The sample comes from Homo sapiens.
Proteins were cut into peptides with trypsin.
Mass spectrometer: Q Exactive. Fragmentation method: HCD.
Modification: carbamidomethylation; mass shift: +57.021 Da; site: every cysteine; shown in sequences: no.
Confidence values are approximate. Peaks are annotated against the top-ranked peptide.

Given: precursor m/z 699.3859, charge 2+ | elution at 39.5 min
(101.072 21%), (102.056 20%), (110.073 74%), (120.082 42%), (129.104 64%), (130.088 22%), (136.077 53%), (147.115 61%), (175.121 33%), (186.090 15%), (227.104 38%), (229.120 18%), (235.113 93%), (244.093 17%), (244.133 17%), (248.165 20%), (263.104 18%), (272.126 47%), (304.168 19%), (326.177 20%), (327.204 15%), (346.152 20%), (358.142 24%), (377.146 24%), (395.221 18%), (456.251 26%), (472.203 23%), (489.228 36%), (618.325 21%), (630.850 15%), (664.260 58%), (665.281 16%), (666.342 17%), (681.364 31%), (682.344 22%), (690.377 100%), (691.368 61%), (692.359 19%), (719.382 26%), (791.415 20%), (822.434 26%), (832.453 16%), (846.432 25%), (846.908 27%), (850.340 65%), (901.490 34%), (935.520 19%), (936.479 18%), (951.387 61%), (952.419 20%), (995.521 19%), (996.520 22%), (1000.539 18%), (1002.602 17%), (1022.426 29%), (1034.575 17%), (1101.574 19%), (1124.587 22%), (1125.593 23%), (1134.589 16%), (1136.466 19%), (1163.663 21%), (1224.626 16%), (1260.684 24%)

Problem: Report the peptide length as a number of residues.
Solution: Residues: 13.

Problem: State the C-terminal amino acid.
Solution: K, that is, lysine.

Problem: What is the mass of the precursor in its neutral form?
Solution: 1396.757 Da, found by subtracting 1.00728 from the m/z and multiplying the difference by 2.

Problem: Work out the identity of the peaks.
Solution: y1 +K 147.12 | y6 666.34 | y8 +GV 822.43 | y9 +I 935.52 | y10 +V 1034.58 | y12 +PE 1260.68 | y12++ 630.85 | b9 936.48 | y1-H2O 129.10 | y1-NH3 130.09 | b3-H2O 346.15 | parent-H2O++ 690.38 | E immonium 102.06 | H immonium 110.07 | F immonium 120.08

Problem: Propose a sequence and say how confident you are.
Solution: HPEVIGVFGESVK (near certain, 99%)

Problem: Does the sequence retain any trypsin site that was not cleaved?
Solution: Zero.

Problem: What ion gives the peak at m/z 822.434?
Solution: The ion at m/z 822.434 is y8, corresponding to the last 8 residues (GVFGESVK), charge 1+.

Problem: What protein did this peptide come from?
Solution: Mitochondrial import inner membrane translocase subunit Tim21 (TIMM21, Q9BVV7), residues 152 to 164.

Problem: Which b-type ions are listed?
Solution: b9.